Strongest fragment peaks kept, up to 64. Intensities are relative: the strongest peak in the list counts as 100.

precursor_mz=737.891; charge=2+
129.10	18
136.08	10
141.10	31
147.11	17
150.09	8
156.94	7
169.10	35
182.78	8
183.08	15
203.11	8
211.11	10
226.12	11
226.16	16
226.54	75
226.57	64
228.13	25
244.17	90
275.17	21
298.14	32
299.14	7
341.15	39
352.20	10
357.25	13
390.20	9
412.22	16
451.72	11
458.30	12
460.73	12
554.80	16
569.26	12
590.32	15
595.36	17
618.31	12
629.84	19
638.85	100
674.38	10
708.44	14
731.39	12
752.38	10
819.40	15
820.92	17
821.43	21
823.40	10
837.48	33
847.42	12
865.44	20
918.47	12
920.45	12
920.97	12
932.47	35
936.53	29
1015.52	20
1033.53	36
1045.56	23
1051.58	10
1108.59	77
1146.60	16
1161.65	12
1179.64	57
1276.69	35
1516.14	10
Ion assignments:
129.10	y1-H2O
147.11	y1
211.11	b2-NH3
228.13	b2
275.17	y2
390.20	y3
412.22	b4-H2O
618.31	y5
731.39	y6
932.47	y8
1045.56	y9
1146.60	y10
Candidate: LNTTLSNLEVDQK
Confidence: fairly high
Modified residues: none | Monoisotopic mass: 1473.7675 Da | Intensity explained: 15% | Bond coverage: 9 of 12 | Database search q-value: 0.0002 | Neutral mass: 1473.767 Da | Order taken from the database: L1-N2, S6-N7, E9-V10

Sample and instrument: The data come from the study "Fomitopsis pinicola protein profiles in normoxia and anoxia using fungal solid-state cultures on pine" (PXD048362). In terms of species, the sample is from Fomitopsis pinicola. Proteins were proteolysed with trypsin. Data acquired on Orbitrap Exploris 480.